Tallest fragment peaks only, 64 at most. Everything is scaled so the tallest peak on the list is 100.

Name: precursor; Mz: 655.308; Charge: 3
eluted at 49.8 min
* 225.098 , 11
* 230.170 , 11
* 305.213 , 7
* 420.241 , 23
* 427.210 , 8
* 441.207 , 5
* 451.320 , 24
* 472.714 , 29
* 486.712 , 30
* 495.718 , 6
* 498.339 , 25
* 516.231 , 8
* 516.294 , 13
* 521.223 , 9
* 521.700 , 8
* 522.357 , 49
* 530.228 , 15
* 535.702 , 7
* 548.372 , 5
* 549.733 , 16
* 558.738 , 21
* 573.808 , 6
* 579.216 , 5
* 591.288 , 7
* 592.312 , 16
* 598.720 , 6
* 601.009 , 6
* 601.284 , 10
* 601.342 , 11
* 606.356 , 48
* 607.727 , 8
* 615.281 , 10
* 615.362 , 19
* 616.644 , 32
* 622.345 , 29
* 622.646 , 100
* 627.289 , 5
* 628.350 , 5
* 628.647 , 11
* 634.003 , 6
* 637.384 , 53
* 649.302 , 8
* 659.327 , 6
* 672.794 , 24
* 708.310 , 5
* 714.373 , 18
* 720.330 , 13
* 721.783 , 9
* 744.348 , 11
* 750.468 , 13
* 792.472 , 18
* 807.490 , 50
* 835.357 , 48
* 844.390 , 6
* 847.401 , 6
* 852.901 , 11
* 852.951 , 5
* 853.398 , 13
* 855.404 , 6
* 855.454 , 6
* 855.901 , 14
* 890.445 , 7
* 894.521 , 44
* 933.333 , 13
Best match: (+304.21)-GC(+57.02)S(+79.97)EDHSGLDAK(+304.21)
ID confidence: secure
PTMs: a TMTpro tag on the N-terminus, carbamidomethylation on C2, phosphorylation on S3 and a TMTpro tag on K12 | Molecular formula: C65[13C]14H129N18[15N]4O31PS | Cleavages seen: 8 of 11 | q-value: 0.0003 | Protein match: Protein PRRC2B (PRRC2B, Q5JSZ5) | Protein positions: 1183-1194
Annotated peaks:
* 225.098 , 11 "internal HS"
* 230.170 , 11 "none"
* 305.213 , 7 "whole tag"
* 420.241 , 23 "none"
* 427.210 , 8 "none"
* 441.207 , 5 "none"
* 451.320 , 24 "y1"
* 472.714 , 29 "none"
* 486.712 , 30 "b6-H3PO4^2"
* 495.718 , 6 "none"
* 498.339 , 25 "none"
* 516.231 , 8 "none"
* 516.294 , 13 "y7^2"
* 521.223 , 9 "none"
* 521.700 , 8 "none"
* 522.357 , 49 "y2"
* 530.228 , 15 "b7-H3PO4^2"
* 535.702 , 7 "b6^2"
* 548.372 , 5 "none"
* 549.733 , 16 "none"
* 558.738 , 21 "b8-H3PO4^2"
* 573.808 , 6 "y8^2"
* 579.216 , 5 "b7^2"
* 591.288 , 7 "b3-H3PO4"
* 592.312 , 16 "none"
* 598.720 , 6 "b8-H2O^2"
* 601.009 , 6 "none"
* 601.284 , 10 "none"
* 601.342 , 11 "none"
* 606.356 , 48 "none"
* 607.727 , 8 "b8^2"
* 615.281 , 10 "b9-H3PO4^2"
* 615.362 , 19 "none"
* 616.644 , 32 "none"
* 622.345 , 29 "none"
* 622.646 , 100 "precursor-H3PO4^3"
* 627.289 , 5 "none"
* 628.350 , 5 "none"
* 628.647 , 11 "none"
* 634.003 , 6 "none"
* 637.384 , 53 "y3"
* 649.302 , 8 "precursor-H2O^3"
* 659.327 , 6 "none"
* 672.794 , 24 "b10-H3PO4^2"
* 708.310 , 5 "b11-H3PO4^2"
* 714.373 , 18 "none"
* 720.330 , 13 "b4-H3PO4"
* 721.783 , 9 "b10^2"
* 744.348 , 11 "none"
* 750.468 , 13 "y4"
* 792.472 , 18 "none"
* 807.490 , 50 "y5"
* 835.357 , 48 "b5-H3PO4"
* 844.390 , 6 "none"
* 847.401 , 6 "none"
* 852.901 , 11 "none"
* 852.951 , 5 "none"
* 853.398 , 13 "none"
* 855.404 , 6 "none"
* 855.454 , 6 "none"
* 855.901 , 14 "none"
* 890.445 , 7 "none"
* 894.521 , 44 "y6"
* 933.333 , 13 "b5"

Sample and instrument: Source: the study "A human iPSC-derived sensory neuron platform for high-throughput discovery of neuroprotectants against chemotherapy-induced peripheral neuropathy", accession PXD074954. Sample origin: Homo sapiens. Experimental condition: run type: fraction series; extract: Fe-NTA phosphopeptide enrichment; fraction: 9. Protease for the digest: trypsin. Run on Orbitrap Ascend, fragmented with HCD.